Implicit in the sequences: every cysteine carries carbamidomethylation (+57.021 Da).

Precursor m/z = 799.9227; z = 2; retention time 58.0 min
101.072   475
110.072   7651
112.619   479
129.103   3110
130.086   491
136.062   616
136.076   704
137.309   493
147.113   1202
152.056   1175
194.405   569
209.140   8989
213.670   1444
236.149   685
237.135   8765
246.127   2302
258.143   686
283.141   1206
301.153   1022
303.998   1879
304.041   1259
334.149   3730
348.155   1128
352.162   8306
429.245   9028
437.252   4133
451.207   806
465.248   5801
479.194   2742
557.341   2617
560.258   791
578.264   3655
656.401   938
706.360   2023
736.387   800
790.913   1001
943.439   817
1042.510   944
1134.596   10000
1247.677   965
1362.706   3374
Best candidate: HVDIPSYMVKPGQK
Confidence: near certain, 99%
Formula: C72H115N19O20S | Backbone bonds with an ion: 7 of 13 | Organism: Helicobacter cinaedi | Precursor neutral mass: 1597.831 Da | Order taken from the database: H1-V2, P5-M8, P11-Q13
Identified fragments:
147.113  y1
429.245  y4
557.341  y5
656.401  y6
1134.596  y10
1247.677  y11
1362.706  y12
237.135  b2
352.162  b3
465.248  b4
943.439  b8
1042.510  b9
129.103  y1-18
130.086  y1-17
258.143  y2-17
334.149  b3-18
209.140  a2
437.252  a4
790.913  precursor-18^2
283.141  int PGQ
348.155  int PSY
479.194  int PSYM
578.264  int PSYMV
706.360  int PSYMVK
101.072  immonium Q
110.072  immonium H
136.076  immonium Y

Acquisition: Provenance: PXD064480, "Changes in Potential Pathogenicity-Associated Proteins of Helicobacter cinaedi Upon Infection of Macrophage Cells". Biological source: Helicobacter cinaedi CCUG 18818 = ATCC BAA-847. Experimental condition: strain: ATCC BAA-847. Digestion of the proteins employed trypsin. MS instrument: Q Exactive HF.